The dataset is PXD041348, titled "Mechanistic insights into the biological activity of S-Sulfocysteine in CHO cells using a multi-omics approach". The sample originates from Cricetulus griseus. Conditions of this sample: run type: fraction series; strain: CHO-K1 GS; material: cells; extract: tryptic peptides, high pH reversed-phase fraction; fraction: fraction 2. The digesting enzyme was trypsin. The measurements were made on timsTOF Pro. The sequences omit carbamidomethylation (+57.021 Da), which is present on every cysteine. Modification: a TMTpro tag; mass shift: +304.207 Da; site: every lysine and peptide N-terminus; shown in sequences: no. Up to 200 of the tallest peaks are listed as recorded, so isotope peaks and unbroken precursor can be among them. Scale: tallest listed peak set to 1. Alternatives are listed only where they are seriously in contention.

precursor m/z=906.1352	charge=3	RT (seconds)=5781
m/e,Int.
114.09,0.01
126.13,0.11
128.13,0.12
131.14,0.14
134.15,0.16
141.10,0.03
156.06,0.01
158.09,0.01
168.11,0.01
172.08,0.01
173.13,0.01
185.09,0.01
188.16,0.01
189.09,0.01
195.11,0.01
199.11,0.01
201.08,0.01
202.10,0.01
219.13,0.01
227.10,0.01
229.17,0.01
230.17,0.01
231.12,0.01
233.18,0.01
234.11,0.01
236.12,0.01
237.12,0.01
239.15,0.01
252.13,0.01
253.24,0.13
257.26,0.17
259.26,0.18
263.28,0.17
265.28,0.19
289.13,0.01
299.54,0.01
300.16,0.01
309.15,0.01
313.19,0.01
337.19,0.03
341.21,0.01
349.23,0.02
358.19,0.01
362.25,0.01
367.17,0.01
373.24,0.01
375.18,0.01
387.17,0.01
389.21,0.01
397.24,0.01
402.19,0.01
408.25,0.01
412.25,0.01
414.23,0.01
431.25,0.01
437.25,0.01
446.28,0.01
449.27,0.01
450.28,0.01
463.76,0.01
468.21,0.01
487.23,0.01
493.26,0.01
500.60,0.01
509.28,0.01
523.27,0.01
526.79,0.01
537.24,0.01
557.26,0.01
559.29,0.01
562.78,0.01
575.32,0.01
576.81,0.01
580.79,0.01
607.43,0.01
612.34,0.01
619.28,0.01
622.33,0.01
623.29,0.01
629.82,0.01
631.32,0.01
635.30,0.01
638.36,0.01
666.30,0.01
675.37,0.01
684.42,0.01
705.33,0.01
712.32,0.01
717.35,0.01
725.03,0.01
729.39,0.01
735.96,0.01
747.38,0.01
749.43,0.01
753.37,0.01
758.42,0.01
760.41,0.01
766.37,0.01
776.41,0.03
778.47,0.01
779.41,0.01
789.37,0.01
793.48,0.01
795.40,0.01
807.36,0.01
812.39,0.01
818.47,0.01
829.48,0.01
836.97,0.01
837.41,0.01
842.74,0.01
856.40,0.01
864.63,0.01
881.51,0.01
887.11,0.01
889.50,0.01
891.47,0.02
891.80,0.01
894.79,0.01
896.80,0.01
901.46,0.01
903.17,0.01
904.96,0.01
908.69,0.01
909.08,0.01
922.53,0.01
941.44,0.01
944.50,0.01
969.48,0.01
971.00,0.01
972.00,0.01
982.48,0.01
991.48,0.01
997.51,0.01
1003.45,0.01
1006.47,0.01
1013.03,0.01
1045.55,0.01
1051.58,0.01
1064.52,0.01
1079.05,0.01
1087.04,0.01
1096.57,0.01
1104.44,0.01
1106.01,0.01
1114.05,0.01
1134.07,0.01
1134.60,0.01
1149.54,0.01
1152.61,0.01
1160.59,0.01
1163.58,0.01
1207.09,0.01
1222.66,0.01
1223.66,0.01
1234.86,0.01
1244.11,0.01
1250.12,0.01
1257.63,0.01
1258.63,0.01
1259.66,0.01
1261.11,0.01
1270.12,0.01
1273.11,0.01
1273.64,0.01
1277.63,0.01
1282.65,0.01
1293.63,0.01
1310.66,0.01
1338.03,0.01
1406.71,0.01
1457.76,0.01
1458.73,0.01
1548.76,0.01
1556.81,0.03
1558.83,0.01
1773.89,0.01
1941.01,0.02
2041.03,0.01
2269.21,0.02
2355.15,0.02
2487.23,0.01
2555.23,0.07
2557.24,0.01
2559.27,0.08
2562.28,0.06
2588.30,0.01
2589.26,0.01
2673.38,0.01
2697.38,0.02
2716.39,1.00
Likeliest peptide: GSPETPATDVFSATEEGEKR (prob. 0.60)
Ion assignments: y4 at 793.48, y4 2+ at 397.24, y5 at 922.53, y6 at 1051.58, y7 at 1152.61, y7 2+ at 576.81, y8 2+ at 612.34, y9 at 1310.66, y10 at 1457.76, y10 2+ at 729.39, y11 at 1556.81, y15 at 1941.01, y15 2+ at 971.00, y19 at 2355.15, b2 at 449.27, b4 at 675.37, b5 at 776.41, b7 at 944.50, b8 at 1045.55, b9 at 1160.59, b10 at 1259.66, b11 at 1406.71, y1-NH3 at 158.09, y7-H2O at 1134.60, y9-NH3 at 1293.63, b2-H2O at 431.25, prec at 2716.39, reporter at 126.13, reporter at 128.13, reporter at 131.14, reporter at 134.15